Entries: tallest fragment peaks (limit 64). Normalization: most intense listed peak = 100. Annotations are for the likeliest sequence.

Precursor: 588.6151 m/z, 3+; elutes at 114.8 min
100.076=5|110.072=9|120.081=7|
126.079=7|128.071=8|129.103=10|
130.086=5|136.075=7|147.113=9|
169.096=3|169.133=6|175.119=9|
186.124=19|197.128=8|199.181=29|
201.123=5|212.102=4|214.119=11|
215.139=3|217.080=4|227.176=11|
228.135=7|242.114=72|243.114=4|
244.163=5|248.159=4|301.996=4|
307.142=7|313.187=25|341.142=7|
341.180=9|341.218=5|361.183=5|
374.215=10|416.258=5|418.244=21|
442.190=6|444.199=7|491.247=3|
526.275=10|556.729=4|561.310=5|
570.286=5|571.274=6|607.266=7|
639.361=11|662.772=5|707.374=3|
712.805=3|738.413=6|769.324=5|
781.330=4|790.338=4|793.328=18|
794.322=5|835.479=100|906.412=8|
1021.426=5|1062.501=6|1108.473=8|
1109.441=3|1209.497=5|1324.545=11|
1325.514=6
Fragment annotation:
199.18,a2
793.33,y6
1324.55,y11
227.18,b2
129.10,y1-18
147.11,y1
110.07,immonium H
1108.47,y9
906.41,y7
607.27,y4
307.14,y2
444.20,y3
136.08,immonium Y
1209.50,y10
1021.43,y8
341.22,b3
662.77,y11^2
769.32,y13^2
130.09,y1-17
Sequence: ILNVDTSDIGEYHC[+57.0215]K (0.99)
Mods: carbamidomethylation on C14 | Calculated mass: 1762.8196 Da | Mass error: +2.2 ppm | Cleavages seen: 12 of 14 | Taxon: Homo sapiens | Observed mass: 1762.823 Da | Order taken from the database: G10-E11

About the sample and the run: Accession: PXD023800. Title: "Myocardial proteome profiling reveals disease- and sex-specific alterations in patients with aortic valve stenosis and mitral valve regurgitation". Sample source (organism): Homo sapiens. Left ventricular myocardial biopsies from patients with aortic valve stenosis, mitral valve regurgitation and healthy donor hearts were profiled by label-free proteomics to find disease- and sex-specific protein changes. Individual samples were measured on an Orbitrap Fusion, and a pooled reference peptide mix from all groups was measured on a Q Exactive HF-X. Recorded for this sample: run type: pooled QC; method: Q Exactive HF-X, label-free data-dependent acquisition, unfractionated. The protease used was trypsin. Fragmentation = HCD.